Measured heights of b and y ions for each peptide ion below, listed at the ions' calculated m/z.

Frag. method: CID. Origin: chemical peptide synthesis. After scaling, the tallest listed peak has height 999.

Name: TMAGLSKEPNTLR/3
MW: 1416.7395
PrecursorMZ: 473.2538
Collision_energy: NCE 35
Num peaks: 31
144.605 1 y2++
175.119 9 y1
195.129 1 y3++
233.095 116 b2
252.150 2 y4++
288.203 6 y2
300.677 43 y5++
304.133 32 b3
345.186 18 b7++
361.154 39 b4
365.198 5 y6++
389.251 9 y3
409.707 20 b8++
429.246 27 y7++
458.234 14 b9++
474.238 1 b5
503.294 7 y4
515.255 3 b10++
529.304 41 y9++
557.814 131 y10++
561.270 5 b6
593.333 999 y11++
600.346 65 y5
622.321 2 b12++
658.853 14 y12++
689.365 5 b7
729.389 26 y6
818.408 15 b8
857.484 1 y7
944.516 1 y8
1029.503 1 b10

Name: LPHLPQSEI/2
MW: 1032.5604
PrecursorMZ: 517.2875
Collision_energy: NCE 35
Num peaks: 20
211.144 10 b2
231.147 10 b4++
261.145 36 y2
279.674 3 b5++
343.703 24 b6++
348.177 186 y3
348.203 186 b3
387.219 61 b7++
412.219 23 y7++
451.740 999 b8++
461.287 583 b4
476.235 72 y4
558.340 27 b5
573.288 543 y5
686.372 415 y6
686.398 415 b6
773.430 172 b7
823.431 16 y7
902.473 490 b8
920.484 31 y8

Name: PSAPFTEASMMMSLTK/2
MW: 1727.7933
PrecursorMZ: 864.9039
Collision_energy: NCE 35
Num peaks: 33
248.160 10 y2
256.129 31 b3
353.182 10 b4
361.245 27 y3
448.277 107 y4
500.237 41 y9++
500.250 41 b5
579.317 102 y5
601.298 41 b6
615.282 22 y11++
688.817 17 y12++
710.358 170 y6
730.341 117 b7
737.343 601 y13++
772.862 520 y14++
801.378 99 b8
816.378 17 y15++
841.398 175 y7
888.410 26 b9
928.430 388 y8
999.467 471 y9
1019.450 50 b10
1128.510 325 y10
1150.491 43 b11
1229.557 379 y11
1281.531 56 b12
1368.563 18 b13
1376.626 109 y12
1473.679 999 y13
1481.647 22 b14
1544.716 78 y14
1582.695 31 b15
1631.748 49 y15

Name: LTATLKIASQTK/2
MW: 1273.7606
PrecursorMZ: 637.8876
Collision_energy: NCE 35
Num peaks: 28
215.139 22 b2
248.160 30 y2
286.176 7 b3
371.247 5 b7++
376.219 18 y3
387.224 51 b4
388.237 19 y7++
444.779 28 y8++
450.282 9 b9++
463.251 131 y4
495.303 49 y9++
500.308 52 b5
514.311 26 b10++
530.822 312 y10++
534.288 142 y5
581.346 221 y11++
628.403 999 b6
647.372 178 y6
741.487 78 b7
775.467 241 y7
812.524 92 b8
888.551 115 y8
899.556 34 b9
989.599 70 y9
1027.615 44 b10
1060.636 100 y10
1128.662 75 b11
1161.684 9 y11

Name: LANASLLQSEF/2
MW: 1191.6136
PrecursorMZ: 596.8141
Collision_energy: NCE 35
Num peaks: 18
185.128 22 b2
295.129 50 y2
299.171 56 b3
370.208 275 b4
382.161 532 y3
457.241 190 b5
510.219 818 y4
570.325 750 b6
623.304 999 y5
683.409 572 b7
736.388 230 y6
811.467 837 b8
823.420 247 y7
894.457 84 y8
898.499 115 b9
1008.500 21 y9
1027.542 633 b10
1079.537 16 y10